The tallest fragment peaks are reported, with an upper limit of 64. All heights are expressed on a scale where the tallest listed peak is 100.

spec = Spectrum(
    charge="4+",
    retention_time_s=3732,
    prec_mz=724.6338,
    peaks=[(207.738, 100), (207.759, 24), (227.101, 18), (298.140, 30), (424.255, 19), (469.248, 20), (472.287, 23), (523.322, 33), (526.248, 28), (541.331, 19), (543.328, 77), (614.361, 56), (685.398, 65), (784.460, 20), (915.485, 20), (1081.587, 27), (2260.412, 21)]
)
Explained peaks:
227.101 → internal PE
298.140 → internal PEA
424.255 → b5-H2O
472.287 → y4
523.322 → b6-H2O
526.248 → internal PVDVD
541.331 → b6
543.328 → y5
614.361 → y6
685.398 → y7
784.460 → y8
915.485 → y18++
1081.587 → y11
Candidate sequences:
1. LGAVTVPVDVDAATYNLDPEAVAAAVTPR: 90%
Molecular formula: C128H207N33O43
Monoisotopic mass: 2894.5026 Da
Error: +1.2 ppm
Explained intensity: 72%
Bond coverage: 8 of 28
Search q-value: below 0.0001
Species: Amycolatopsis mediterranei

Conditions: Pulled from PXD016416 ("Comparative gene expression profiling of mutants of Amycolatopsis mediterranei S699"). Biological source: Amycolatopsis mediterranei S699. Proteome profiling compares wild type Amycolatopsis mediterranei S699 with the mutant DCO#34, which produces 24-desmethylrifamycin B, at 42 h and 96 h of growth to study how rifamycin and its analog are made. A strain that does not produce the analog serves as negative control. Conditions of this sample: material: cells. The protease used was trypsin. The spectra were recorded on Q Exactive.